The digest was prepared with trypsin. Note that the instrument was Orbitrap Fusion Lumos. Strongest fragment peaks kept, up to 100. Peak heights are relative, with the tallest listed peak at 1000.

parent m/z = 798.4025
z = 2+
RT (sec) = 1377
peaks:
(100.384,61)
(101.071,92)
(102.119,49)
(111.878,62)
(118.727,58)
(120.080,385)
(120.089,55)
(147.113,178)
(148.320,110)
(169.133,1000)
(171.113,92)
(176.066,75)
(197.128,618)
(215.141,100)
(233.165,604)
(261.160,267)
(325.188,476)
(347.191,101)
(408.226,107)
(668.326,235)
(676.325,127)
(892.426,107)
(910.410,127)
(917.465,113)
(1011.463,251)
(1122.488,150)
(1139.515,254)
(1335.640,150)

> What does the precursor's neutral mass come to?
The m/z less the proton mass (1.00728), all multiplied by 2, is 1594.790 Da.

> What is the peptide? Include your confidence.
1. IFPVQTSFAEEAEK, 0.99

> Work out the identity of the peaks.
147.113 = y1, 347.191 = y3, 910.410 = y8, 1011.463 = y9, 1139.515 = y10, 1335.640 = y12, 668.326 = y12(2+), 261.160 = b2, 1122.488 = y10-17, 233.165 = a2, 169.133 = int. PV-28, 197.128 = int. PV, 325.188 = int. PVQ, 101.071 = imm(Q), 120.080 = imm(F)

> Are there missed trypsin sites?
Missed cleavages: none.